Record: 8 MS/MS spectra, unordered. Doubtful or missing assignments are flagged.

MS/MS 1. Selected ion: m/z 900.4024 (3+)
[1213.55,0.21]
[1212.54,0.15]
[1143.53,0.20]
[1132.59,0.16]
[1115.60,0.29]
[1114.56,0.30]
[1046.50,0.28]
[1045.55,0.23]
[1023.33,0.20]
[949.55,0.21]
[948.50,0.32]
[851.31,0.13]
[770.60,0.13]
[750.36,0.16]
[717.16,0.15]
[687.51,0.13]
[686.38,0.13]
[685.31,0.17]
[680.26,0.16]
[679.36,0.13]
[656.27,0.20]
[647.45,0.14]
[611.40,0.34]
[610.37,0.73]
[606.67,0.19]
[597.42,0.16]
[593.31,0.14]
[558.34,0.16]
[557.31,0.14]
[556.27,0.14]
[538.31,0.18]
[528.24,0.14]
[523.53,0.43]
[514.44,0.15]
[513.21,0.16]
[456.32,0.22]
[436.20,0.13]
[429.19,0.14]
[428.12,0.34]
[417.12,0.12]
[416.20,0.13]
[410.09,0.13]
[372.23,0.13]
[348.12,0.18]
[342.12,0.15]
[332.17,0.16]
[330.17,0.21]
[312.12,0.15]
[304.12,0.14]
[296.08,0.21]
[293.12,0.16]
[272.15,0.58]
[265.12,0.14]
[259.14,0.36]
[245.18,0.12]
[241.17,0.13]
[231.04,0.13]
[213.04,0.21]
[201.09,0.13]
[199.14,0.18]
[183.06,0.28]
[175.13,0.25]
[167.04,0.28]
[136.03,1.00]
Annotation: 175.13 y(1), 241.17 b(2)-H2O, 259.14 b(2), 272.15 y(2), 372.23 b(3), 456.32 y(4), 513.21 y(5), 556.27 b(5)-H2O, 593.31 y(6)-NH3, 610.37 y(6), 611.40 y(6) 13C, 679.36 y(7)-H3PO4, 750.36 y(8)-H3PO4, 948.50 y(10)-H3PO4, 1046.50 y(10), 1213.55 y(11)
Shortlist:
1. EEITTFIDETPLPS[+79.9663]PTAS[+79.9663]PGPSPR, 0.65
2. EEITTFIDET[+79.9663]PLPSPTAS[+79.9663]PGPSPR, 0.20
Organism: Mus musculus

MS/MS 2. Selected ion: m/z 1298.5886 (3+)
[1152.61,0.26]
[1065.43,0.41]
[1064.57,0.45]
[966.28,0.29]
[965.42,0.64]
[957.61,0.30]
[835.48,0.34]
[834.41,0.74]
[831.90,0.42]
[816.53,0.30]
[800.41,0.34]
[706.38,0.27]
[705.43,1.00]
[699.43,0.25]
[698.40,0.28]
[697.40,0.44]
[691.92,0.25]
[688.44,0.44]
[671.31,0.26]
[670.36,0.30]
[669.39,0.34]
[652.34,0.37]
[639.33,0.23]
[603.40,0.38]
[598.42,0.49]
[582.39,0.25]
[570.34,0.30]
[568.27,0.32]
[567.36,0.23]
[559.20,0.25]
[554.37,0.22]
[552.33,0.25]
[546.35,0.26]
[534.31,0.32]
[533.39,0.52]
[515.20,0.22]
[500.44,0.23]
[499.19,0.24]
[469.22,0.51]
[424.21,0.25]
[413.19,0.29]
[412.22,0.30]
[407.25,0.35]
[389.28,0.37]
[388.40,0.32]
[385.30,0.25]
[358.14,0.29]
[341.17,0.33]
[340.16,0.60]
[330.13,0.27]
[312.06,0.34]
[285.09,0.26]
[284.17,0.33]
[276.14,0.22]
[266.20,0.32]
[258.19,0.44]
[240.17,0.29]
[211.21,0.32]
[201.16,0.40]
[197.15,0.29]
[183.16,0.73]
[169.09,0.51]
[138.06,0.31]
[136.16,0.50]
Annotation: no assignments
Shortlist: unknown

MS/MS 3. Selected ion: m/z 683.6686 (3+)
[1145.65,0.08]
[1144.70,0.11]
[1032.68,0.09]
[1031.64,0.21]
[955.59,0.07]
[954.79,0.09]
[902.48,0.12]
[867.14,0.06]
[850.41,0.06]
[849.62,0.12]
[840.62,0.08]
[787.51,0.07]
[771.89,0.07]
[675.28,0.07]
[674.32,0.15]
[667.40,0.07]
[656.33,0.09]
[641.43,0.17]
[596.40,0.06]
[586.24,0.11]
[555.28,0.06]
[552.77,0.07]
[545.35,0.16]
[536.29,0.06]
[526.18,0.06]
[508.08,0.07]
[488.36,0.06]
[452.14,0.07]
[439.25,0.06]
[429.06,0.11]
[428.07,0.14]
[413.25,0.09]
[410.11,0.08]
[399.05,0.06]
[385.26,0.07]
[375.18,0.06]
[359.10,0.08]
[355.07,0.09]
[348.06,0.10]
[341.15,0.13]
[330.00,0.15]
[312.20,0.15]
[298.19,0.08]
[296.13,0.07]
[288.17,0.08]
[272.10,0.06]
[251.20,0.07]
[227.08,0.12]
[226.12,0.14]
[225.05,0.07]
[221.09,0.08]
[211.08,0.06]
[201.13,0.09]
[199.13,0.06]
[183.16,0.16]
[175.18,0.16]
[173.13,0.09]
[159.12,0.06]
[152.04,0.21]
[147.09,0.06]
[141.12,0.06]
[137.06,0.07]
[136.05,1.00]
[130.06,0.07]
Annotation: 141.12 b(2)-H2O, 159.12 b(2), 175.18 y(1), 272.10 b(3), 341.15 b(4)-H3PO4, 375.18 y(3), 428.07 y(11)^3+, 439.25 b(4), 488.36 y(4), 526.18 a(5), 536.29 b(5)-H2O, 545.35 y(5), 641.43 y(11)^2+, 656.33 y(6)-H2O, 667.40 b(6), 674.32 y(6), 675.28 y(6) 13C, 787.51 y(7), 840.62 y(15)-H3PO4^2+, 902.48 y(8), 1031.64 y(9), 1032.68 y(9) 13C, 1144.70 y(10), 1145.65 y(10) 13C
Shortlist:
1. ASLS[+79.9663]DLTHLEDIEGLTVR, 0.65
2. ASLSDLT[+79.9663]HLEDIEGLTVR, 0.25
3. AS[+79.9663]LSDLTHLEDIEGLTVR, 0.10
Organism: Mus musculus

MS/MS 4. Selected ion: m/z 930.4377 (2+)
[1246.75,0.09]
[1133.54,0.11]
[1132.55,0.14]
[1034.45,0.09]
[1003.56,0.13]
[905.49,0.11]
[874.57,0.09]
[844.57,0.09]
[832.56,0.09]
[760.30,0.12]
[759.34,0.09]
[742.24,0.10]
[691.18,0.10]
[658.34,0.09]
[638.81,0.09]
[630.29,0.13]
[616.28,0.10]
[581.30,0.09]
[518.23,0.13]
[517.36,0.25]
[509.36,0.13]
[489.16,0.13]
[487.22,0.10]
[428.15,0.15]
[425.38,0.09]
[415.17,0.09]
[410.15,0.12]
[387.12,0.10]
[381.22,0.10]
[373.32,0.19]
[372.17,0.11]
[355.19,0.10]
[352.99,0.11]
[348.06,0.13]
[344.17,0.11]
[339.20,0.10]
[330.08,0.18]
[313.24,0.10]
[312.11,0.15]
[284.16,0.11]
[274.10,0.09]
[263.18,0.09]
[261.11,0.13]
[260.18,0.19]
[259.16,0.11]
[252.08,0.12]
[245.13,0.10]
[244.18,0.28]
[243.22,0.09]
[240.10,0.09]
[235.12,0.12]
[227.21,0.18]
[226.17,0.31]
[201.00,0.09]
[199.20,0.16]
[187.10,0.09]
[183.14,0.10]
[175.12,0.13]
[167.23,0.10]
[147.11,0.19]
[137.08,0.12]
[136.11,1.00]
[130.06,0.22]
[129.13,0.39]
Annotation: 129.13 y(1)-H2O, 147.11 y(1), 226.17 b(2)-H2O, 243.22 y(2)-NH3, 244.18 b(2), 260.18 y(2), 355.19 y(3)-H2O, 373.32 y(3), 517.36 y(5), 630.29 b(6)-H3PO4, 759.34 b(7)-H3PO4, 874.57 y(8), 1003.56 y(9), 1132.55 y(10), 1133.54 y(10) 13C
Shortlist:
1. DKS[+79.9663]GFIEEDELGSILK, 0.99
Matched intensity: 29%
Organism: Mus musculus

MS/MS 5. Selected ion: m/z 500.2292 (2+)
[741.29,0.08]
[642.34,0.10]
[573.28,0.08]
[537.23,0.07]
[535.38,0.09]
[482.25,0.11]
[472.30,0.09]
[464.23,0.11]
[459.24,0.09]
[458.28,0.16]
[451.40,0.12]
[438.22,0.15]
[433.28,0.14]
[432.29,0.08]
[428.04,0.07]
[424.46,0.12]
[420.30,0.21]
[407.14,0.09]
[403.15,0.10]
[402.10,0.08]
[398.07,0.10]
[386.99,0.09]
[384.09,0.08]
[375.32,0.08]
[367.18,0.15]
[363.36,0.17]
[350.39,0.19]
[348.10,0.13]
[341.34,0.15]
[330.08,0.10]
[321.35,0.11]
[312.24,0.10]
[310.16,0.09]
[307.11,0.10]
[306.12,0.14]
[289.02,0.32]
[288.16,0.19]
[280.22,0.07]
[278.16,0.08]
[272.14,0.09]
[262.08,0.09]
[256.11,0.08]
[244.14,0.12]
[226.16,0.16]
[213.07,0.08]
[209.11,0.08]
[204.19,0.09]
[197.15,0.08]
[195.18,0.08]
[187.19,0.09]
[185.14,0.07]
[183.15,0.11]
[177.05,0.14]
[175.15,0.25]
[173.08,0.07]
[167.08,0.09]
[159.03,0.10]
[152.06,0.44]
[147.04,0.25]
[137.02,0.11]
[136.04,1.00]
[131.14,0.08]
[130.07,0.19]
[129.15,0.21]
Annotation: no assignments
Shortlist: no confident match

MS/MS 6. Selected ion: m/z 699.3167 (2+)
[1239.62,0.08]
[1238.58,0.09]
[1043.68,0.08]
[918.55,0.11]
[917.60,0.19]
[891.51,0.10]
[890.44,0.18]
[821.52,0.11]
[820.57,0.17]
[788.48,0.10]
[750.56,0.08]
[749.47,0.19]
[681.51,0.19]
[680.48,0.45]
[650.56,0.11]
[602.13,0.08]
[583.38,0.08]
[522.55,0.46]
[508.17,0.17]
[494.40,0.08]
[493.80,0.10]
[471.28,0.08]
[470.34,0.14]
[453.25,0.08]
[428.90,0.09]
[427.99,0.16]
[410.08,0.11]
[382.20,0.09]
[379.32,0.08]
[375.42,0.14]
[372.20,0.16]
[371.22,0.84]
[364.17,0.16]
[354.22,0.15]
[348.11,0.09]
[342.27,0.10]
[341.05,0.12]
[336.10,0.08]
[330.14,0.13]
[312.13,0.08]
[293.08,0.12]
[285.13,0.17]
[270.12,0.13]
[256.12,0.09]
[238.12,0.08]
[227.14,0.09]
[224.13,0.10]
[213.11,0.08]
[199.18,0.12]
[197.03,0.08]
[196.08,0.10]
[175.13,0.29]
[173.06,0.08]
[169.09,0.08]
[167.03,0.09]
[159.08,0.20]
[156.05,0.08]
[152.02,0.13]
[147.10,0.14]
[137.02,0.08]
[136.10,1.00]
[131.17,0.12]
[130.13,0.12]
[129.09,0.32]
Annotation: 131.17 a(2), 159.08 b(2), 175.13 y(1), 256.12 y(2)-H2O, 285.13 b(4)-H3PO4, 354.22 y(3)-NH3, 371.22 y(3), 372.20 y(3) 13C, 375.42 y(7)-H3PO4^2+, 382.20 b(5)-H3PO4, 453.25 b(6)-H3PO4 or y(4)-NH3, 470.34 y(4), 583.38 y(5), 650.56 precursor-H3PO4^2+, 680.48 y(6), 681.51 y(6) 13C, 749.47 y(7)-H3PO4, 750.56 y(7)-H3PO4 13C, 820.57 y(8)-H3PO4, 821.52 y(8)-H3PO4 13C, 917.60 y(9)-H3PO4
Shortlist:
1. SAGS[+79.9663]PAS[+79.9663]PLVPVR, 0.98
Matched intensity: 40%
Organism: Mus musculus

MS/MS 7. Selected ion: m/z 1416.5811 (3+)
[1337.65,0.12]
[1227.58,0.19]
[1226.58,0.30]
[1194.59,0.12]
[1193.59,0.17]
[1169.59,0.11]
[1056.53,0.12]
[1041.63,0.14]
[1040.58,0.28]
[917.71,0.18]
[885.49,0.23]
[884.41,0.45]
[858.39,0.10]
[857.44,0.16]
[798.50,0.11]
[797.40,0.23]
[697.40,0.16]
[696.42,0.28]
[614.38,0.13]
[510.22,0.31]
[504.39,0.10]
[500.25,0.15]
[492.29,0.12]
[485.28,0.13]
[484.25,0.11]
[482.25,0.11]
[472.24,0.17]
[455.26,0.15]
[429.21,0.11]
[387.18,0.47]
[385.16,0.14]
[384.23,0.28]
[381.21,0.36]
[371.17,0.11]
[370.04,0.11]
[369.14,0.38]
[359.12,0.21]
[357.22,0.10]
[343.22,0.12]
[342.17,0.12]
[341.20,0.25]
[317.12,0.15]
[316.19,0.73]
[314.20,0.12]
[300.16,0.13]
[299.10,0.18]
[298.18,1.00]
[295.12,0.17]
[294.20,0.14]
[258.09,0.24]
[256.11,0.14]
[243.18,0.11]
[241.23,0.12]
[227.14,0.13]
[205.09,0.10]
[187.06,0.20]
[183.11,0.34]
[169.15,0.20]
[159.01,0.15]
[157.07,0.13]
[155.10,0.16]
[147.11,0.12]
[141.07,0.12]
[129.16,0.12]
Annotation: no assignments
Shortlist: not identified

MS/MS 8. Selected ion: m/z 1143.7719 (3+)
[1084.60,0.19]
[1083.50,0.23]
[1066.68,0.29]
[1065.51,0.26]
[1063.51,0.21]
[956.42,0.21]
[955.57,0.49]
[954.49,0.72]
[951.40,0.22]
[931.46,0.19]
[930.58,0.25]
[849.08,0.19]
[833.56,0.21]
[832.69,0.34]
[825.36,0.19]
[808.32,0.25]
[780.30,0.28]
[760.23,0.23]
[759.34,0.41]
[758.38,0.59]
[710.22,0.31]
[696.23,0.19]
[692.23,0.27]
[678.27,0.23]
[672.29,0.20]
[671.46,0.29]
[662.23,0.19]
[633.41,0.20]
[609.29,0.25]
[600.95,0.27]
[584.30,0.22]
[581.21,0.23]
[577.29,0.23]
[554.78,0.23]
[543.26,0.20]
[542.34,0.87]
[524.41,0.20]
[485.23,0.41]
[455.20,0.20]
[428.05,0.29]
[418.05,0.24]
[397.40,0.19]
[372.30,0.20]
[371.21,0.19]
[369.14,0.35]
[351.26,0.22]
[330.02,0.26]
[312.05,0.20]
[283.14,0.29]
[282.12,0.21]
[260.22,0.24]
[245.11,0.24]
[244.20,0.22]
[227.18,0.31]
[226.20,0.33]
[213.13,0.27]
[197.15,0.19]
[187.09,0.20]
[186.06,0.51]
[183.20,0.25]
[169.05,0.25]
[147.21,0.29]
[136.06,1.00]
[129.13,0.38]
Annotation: no assignments
Shortlist: unknown

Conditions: The sample was sourced from Mus musculus. The data come from Orbitrap Fusion Lumos. Fragment tolerance: 0.5 m/z.